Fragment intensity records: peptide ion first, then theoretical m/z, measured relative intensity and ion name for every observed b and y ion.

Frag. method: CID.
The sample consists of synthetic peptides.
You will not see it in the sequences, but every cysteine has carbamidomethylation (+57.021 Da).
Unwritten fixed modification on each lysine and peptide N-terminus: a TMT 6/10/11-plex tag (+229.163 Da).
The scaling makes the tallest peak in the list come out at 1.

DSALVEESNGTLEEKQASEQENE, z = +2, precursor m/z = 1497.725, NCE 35
432.229:0.090 [b2] | 503.266:0.400 [b3] | 616.350:0.810 [b4] | 715.419:0.750 [b5]
735.279:0.010 [y6] | 806.316:0.010 [y7] | 844.461:0.750 [b6] | 934.375:0.030 [y8]
973.504:0.720 [b7] | 1031.041:0.230 [b15^2] | 1060.536:0.210 [b8] | 1095.071:0.530 [b16^2]
1130.589:0.510 [b17^2] | 1140.519:0.010 [y18^2] | 1174.105:0.200 [b18^2] | 1174.579:0.520 [b9]
1231.600:0.200 [b10] | 1238.626:0.660 [b19^2] | 1291.633:0.610 [y9] | 1302.656:0.590 [b20^2]
1325.630:0.020 [y22^2] | 1332.648:0.250 [b11] | 1367.177:0.810 [b21^2] | 1420.675:0.520 [y10]
1424.198:1.000 [b22^2] | 1445.732:0.190 [b12] | 1549.718:0.280 [y11] | 1574.775:0.400 [b13]
1662.802:0.250 [y12] | 1703.817:0.320 [b14] | 1763.850:0.130 [y13] | 1820.871:0.390 [y14]
1934.914:0.160 [y15]

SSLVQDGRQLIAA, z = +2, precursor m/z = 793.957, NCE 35
317.202:0.026 [b1] | 404.234:0.052 [b2] | 515.319:0.143 [y5] | 517.318:0.091 [b3]
536.801:0.052 [b8^2] | 592.343:0.026 [y11^2] | 600.830:0.182 [b9^2] | 616.387:0.117 [b4]
635.859:0.182 [y12^2] | 657.372:0.208 [b10^2] | 671.420:0.026 [y6] | 713.914:0.273 [b11^2]
728.441:0.559 [y7] | 744.445:0.117 [b5] | 749.433:1.000 [b12^2] | 843.468:0.039 [y8]
859.472:0.559 [b6] | 916.494:0.013 [b7] | 971.527:0.052 [y9] | 1070.595:0.052 [y10]
1072.595:0.026 [b8] | 1183.679:0.039 [y11] | 1270.711:0.039 [y12]

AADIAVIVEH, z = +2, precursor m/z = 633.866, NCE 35
285.119:0.141 [y2] | 301.207:0.028 [b1] | 372.244:0.028 [b2] | 384.188:0.169 [y3]
448.248:0.028 [y8^2] | 483.766:0.085 [y9^2] | 487.271:0.197 [b3] | 497.272:0.169 [y4]
596.340:0.141 [y5] | 600.355:0.394 [b4] | 667.377:0.028 [y6] | 671.393:0.366 [b5]
770.461:0.845 [b6] | 780.461:0.127 [y7] | 883.545:0.605 [b7] | 895.488:0.014 [y8]
966.525:0.028 [y9] | 982.613:0.930 [b8] | 1111.656:1.000 [b9]

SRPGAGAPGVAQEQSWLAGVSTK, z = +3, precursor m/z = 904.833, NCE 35
376.276:0.361 [y1] | 378.222:0.028 [b6^2] | 413.740:0.028 [b7^2] | 473.303:0.139 [b2]
477.323:0.139 [y2] | 490.777:0.083 [b9^2] | 540.312:0.056 [b10^2] | 545.827:0.056 [y8^2]
564.355:0.611 [y3] | 575.830:0.056 [b11^2] | 627.378:0.083 [b4] | 639.859:0.111 [b12^2]
653.372:0.028 [y10^2] | 663.424:0.167 [y4] | 698.415:0.028 [b5] | 704.381:0.361 [b13^2]
717.893:0.056 [y11^2] | 720.445:0.750 [y5] | 755.436:0.139 [b6] | 768.410:0.444 [b14^2]
781.922:0.056 [y12^2] | 791.482:0.750 [y6] | 811.926:0.472 [b15^2] | 817.441:0.083 [y13^2]
826.473:0.222 [b7] | 895.486:0.444 [y15^2] | 944.012:0.167 [y16^2] | 961.508:0.889 [b17^2]
980.547:0.194 [b9] | 997.026:1.000 [b18^2] | 1008.042:0.167 [y18^2] | 1025.537:0.444 [b19^2]
1043.560:0.056 [y19^2] | 1075.071:0.278 [b20^2] | 1079.616:0.028 [b10] | 1090.646:0.167 [y8]
1118.587:0.167 [b21^2] | 1120.597:0.083 [y21^2] | 1150.653:0.083 [b11] | 1169.111:0.194 [b22^2]
1177.678:0.278 [y9] | 1198.648:0.056 [y22^2] | 1278.712:0.444 [b12] | 1305.736:0.056 [y10]
1407.754:0.139 [b13] | 1434.779:0.139 [y11] | 1562.838:0.028 [y12] | 1633.875:0.056 [y13]

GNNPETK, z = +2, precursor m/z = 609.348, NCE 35
287.192:0.100 [b1] | 352.213:0.010 [y4^2] | 376.276:0.450 [y1] | 401.235:0.260 [b2]
409.234:0.010 [y5^2] | 466.256:0.020 [y6^2] | 477.323:0.650 [y2] | 515.278:0.880 [b3]
612.330:0.010 [b4] | 703.419:1.000 [y4] | 741.373:0.470 [b5] | 817.462:0.880 [y5]
842.421:0.150 [b6] | 931.505:0.100 [y6]

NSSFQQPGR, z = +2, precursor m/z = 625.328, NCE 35
229.130:0.010 [y4^2] | 232.140:0.010 [y2] | 329.193:0.250 [y3] | 344.213:0.200 [b1]
431.245:0.140 [b2] | 457.252:0.060 [y4] | 518.277:0.210 [b3] | 585.310:0.110 [y5]
665.346:0.200 [b4] | 732.379:0.170 [y6] | 793.404:0.410 [b5] | 819.411:0.220 [y7]
906.443:0.360 [y8] | 921.463:1.000 [b6] | 1075.537:0.160 [b8]

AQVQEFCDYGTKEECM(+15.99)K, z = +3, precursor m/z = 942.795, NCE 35
376.276:0.143 [y1] | 785.435:0.286 [b5] | 810.412:1.000 [y9^2] | 1008.001:0.286 [b13^2]
1021.475:0.143 [y12^2] | 1072.522:0.286 [b14^2] | 1150.026:0.143 [y14^2] | 1207.562:0.714 [b8]

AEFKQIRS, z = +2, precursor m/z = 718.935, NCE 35
262.151:0.021 [y2] | 301.207:0.075 [b1] | 375.235:0.043 [y3] | 430.250:0.151 [b2]
430.779:0.065 [y5^2] | 467.792:0.043 [b4^2] | 503.294:0.065 [y4] | 504.314:0.323 [y6^2]
531.821:0.097 [b5^2] | 568.835:0.097 [y7^2] | 577.318:0.097 [b3] | 588.363:0.538 [b6^2]
666.414:1.000 [b7^2] | 860.552:0.043 [y5] | 934.576:0.065 [b4] | 1007.620:0.215 [y6]
1062.635:0.043 [b5] | 1136.662:0.108 [y7] | 1175.719:0.075 [b6]

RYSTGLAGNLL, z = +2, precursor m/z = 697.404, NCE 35
386.271:0.020 [b1] | 397.722:0.010 [b5^2] | 454.264:0.030 [b6^2] | 489.782:0.050 [b7^2]
518.293:0.060 [b8^2] | 549.335:0.010 [b2] | 575.314:1.000 [b9^2] | 631.856:0.270 [b10^2]
636.367:0.010 [b3] | 794.436:0.020 [b5] | 907.520:0.060 [b6] | 978.557:0.050 [b7]
1035.578:0.040 [b8] | 1149.621:0.070 [b9]